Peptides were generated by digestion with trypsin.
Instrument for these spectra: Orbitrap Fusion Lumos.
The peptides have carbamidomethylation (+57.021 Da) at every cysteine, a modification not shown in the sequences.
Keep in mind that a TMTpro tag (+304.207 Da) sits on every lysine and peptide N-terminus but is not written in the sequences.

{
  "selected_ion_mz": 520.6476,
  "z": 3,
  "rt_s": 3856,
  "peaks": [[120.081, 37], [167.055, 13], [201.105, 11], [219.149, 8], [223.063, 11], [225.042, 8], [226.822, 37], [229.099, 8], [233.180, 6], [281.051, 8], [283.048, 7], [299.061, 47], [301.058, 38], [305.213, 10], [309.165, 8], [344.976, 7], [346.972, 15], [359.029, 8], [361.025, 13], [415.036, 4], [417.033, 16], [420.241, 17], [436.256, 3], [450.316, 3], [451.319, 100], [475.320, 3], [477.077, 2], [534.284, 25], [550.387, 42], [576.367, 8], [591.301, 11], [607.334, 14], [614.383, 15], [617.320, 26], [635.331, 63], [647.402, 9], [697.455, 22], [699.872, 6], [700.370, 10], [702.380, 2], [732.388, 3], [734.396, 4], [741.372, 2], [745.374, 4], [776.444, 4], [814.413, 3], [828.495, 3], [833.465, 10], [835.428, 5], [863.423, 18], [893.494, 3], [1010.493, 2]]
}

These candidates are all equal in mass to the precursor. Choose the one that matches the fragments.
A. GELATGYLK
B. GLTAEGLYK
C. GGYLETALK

Best fit: B
Matching the b and y ions to the spectrum gives 3 for A, 7 for B and 1 for C.

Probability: 0.99
Assigned peaks:
451.319 y(1)
614.383 y(2)
833.465 b(6)
305.213 cleaved tag
647.402 b(4)
576.367 b(3)
776.444 b(5)
475.320 b(2)
Probable second peptide in the scan: DNTPMFVK, 3+, precursor 520.63. Ions: b(2) 534.284, y(2) 550.387, b(3) 635.331, y(3) 697.455, b(4) 732.388, y(4) 828.495, b(5) 863.423, b(6) 1010.493